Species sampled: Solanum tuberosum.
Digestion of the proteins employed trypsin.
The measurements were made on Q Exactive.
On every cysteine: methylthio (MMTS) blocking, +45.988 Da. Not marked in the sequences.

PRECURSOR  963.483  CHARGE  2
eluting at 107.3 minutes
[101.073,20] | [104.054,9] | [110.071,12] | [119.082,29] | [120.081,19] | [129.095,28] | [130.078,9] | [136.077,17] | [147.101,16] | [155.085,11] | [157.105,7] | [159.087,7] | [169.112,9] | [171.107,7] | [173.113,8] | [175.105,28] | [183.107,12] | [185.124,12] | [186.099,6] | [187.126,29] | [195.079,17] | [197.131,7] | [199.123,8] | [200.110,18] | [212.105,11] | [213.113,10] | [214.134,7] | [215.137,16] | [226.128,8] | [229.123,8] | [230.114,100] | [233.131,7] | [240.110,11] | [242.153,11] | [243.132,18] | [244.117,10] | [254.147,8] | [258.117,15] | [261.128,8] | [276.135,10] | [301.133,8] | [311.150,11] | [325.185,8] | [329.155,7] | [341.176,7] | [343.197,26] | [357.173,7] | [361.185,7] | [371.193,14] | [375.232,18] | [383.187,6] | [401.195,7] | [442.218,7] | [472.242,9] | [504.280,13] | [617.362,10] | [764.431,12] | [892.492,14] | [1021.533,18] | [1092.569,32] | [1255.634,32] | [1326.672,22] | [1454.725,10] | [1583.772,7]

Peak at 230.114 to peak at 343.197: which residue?
Taking the difference yields 113.083, in agreement with leucine or isoleucine (L/I), residue mass 113.084.

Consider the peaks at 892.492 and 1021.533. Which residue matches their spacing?
Observed 129.041, residue mass 129.043, matched to glutamate (E).

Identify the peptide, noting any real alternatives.
TQLEQAYAEQFLETVR - 99%

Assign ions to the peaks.
F immonium 120.081
Y immonium 136.077
b2-H2O 212.105
b2 230.114
int(LE) 243.132
int(QF) 276.135
b3-H2O 325.185
b3 343.197
int(QLE) 371.193
y3 375.232
b4 472.242
y4 504.280
y5 617.362
y6 764.431
y7 892.492
y8 1021.533
y9 1092.569
y10 1255.634
y11 1326.672
y12 1454.725
y13 1583.772

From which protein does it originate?
Mitochondrial import inner membrane translocase subunit (LOC102581379, M1AVU8), residues 26 to 41.

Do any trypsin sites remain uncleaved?
No missed cleavages.

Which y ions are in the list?
y3, y4, y5, y6, y7, y8, y9, y10, y11, y12 and y13.

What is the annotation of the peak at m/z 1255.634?
m/z 1255.634, ion y10, the last 10 residues (YAEQFLETVR), charge 1+.